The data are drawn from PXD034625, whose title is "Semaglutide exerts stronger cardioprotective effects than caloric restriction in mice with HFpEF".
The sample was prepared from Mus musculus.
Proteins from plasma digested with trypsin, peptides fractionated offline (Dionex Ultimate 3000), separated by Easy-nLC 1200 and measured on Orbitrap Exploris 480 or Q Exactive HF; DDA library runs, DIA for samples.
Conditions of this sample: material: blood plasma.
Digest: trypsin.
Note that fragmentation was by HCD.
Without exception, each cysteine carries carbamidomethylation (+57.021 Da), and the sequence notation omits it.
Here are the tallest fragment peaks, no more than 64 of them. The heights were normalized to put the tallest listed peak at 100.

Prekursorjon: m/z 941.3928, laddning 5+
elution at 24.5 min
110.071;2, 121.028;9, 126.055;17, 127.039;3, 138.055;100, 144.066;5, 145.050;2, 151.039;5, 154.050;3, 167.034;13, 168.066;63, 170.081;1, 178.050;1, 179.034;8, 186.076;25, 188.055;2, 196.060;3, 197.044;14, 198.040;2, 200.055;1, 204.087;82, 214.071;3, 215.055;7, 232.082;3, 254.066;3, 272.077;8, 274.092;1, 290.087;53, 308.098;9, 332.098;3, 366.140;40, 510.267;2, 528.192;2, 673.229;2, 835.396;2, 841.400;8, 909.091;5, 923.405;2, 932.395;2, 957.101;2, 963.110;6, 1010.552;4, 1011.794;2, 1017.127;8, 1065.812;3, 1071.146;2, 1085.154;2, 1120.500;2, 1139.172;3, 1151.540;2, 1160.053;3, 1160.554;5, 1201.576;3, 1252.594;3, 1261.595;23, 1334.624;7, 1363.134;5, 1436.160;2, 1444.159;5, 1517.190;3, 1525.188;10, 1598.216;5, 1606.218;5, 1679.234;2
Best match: no peptide assigned